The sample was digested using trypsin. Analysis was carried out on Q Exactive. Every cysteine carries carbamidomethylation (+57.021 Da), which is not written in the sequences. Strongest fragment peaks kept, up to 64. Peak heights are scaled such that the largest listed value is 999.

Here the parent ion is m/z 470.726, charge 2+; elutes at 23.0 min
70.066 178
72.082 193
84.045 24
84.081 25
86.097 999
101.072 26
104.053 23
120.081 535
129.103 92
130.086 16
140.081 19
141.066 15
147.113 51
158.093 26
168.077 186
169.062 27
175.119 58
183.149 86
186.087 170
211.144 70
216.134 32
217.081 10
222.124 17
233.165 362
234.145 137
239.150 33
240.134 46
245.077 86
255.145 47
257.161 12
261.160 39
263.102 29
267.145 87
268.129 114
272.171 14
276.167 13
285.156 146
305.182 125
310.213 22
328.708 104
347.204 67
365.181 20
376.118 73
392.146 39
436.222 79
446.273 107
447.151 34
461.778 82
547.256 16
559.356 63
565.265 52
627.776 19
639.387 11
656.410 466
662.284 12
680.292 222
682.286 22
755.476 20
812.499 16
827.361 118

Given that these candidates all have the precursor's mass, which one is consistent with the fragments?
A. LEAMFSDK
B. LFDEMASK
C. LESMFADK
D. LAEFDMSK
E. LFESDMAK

Answer: B

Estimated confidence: confident, 99%
Annotated peaks: {"L/I immonium": 86.097, "F immonium": 120.081, "a2": 233.165, "y6": 680.292, "y2": 234.145, "y3": 305.182, "y7": 827.361, "y1-H2O": 129.103, "int(DE)": 245.077, "y4": 436.222, "int(DEM)": 376.118, "y5": 565.265, "y1": 147.113, "int(FDE)": 392.146, "b2": 261.160, "int(DEMA)": 447.151, "y2-H2O": 216.134, "int(FD)": 263.102, "K-NH3 immonium": 84.081, "E-H2O immonium": 84.045, "M immonium": 104.053, "y1-NH3": 130.086, "y5-H2O": 547.256, "y6-H2O": 662.284, "int(DE-CO)": 217.081}